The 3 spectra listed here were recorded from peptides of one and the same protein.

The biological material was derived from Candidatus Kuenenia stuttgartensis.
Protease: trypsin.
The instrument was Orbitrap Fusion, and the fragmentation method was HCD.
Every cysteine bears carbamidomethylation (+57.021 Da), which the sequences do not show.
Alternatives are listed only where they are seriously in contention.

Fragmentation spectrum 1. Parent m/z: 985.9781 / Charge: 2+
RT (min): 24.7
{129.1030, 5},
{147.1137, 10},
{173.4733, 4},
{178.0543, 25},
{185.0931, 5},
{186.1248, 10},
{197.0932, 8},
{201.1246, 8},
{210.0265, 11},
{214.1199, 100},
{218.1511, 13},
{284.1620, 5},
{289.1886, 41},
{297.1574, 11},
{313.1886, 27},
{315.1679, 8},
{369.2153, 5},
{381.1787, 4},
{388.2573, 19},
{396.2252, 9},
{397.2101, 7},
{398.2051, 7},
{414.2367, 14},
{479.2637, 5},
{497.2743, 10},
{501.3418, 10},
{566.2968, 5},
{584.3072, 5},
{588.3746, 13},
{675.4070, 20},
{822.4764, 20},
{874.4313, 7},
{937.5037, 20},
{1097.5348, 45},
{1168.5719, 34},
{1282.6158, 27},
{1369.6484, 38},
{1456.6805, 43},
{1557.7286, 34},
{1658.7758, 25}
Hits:
* VNVTTSSNACDFSSLVAAK (prob. 99%)
Fragment annotation: 214.1199 (b2), 1097.5348 (y10), 1456.6805 (y14), 289.1886 (y3), 1369.6484 (y13), 1168.5719 (y11), 1557.7286 (y15), 1282.6158 (y12), 313.1886 (b3), 1658.7758 (y16), 937.5037 (y9), 822.4764 (y8), 675.4070 (y7), 388.2573 (y4), 414.2367 (b4), 588.3746 (y6), 218.1511 (y2), 297.1574 (internal-NVT-18), 497.2743 (b5-18), 147.1137 (y1), 186.1248 (a2), 501.3418 (y5), 396.2252 (b4-18), 197.0932 (b2-17), 315.1679 (internal-NVT), 201.1246 (y2-17), 874.4313 (b9), 397.2101 (b4-17), 584.3072 (b6-18), 129.1030 (y1-18)

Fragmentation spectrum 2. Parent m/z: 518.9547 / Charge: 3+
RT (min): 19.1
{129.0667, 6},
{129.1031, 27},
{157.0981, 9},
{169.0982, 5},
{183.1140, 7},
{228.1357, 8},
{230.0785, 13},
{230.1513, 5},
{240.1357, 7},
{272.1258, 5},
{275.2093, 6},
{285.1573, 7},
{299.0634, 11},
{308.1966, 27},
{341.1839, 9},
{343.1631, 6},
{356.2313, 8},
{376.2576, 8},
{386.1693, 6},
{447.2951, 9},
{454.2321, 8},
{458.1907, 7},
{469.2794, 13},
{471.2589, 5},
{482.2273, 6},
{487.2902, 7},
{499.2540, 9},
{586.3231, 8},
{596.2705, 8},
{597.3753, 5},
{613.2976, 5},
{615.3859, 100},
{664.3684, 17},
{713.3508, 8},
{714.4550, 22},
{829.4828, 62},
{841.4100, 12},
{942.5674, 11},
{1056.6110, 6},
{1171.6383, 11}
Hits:
* AGVGVDNIDVPAATKK (prob. 99%)
Fragment annotation: 615.3859 (y6), 829.4828 (y8), 129.1031 (y1-18), 308.1966 (y6(2+)), 714.4550 (y7), 664.3684 (y13(2+)), 469.2794 (internal-PAATK), 230.0785 (internal-DN), 841.4100 (b9), 942.5674 (y9), 1171.6383 (y11), 499.2540 (b6), 157.0981 (internal-GV), 447.2951 (y4), 341.1839 (internal-PAAT), 586.3231 (y11(2+)), 376.2576 (y3), 596.2705 (b7-17), 228.1357 (b3), 458.1907 (internal-DNID), 285.1573 (b4), 240.1357 (internal-PAA), 386.1693 (internal-GVDN), 1056.6110 (y10), 129.0667 (b2), 343.1631 (internal-DNI), 275.2093 (y2), 471.2589 (a6), 597.3753 (y6-18), 169.0982 (internal-PA), 230.1513 (internal-TK), 272.1258 (internal-GVD), 613.2976 (b7)

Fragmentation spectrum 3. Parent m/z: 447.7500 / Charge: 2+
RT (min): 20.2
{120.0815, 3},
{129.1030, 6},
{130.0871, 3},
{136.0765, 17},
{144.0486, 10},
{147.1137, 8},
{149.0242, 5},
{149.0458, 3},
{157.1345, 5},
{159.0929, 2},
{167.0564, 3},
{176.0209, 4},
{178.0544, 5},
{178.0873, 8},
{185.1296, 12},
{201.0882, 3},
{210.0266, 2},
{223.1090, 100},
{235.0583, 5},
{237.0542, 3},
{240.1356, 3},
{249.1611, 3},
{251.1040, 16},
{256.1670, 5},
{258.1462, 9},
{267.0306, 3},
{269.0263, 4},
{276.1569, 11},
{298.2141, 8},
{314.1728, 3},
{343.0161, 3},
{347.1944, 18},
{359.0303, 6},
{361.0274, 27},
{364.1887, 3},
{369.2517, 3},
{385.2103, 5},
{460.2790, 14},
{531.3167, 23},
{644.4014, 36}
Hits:
* SYLALAEK (prob. 99%)
Fragment annotation: 223.1090 (a2), 644.4014 (y6), 531.3167 (y5), 347.1944 (y3), 136.0765 (Imm-Y), 251.1040 (b2), 460.2790 (y4), 185.1296 (internal-LA), 276.1569 (y2), 258.1462 (y2-18), 147.1137 (y1), 298.2141 (internal-LAL), 129.1030 (y1-18), 385.2103 (internal-ALAE), 157.1345 (internal-LA-28), 256.1670 (internal-ALA), 369.2517 (internal-LALA), 314.1728 (internal-LAE), 201.0882 (internal-AE), 130.0871 (y1-17), 364.1887 (b3)

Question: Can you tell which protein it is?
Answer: D-3-phosphoglycerate dehydrogenase (serA, Q1PZY1, Kuenenia stuttgartiensis).

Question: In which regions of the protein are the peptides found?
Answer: AGVGVDNIDVPAATKK (79-94), SYLALAEK (335-342), VNVTTSSNACDFSSLVAAK (407-425).

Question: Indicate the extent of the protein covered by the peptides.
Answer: The protein has 535 residues and they cover 43 of them (8%).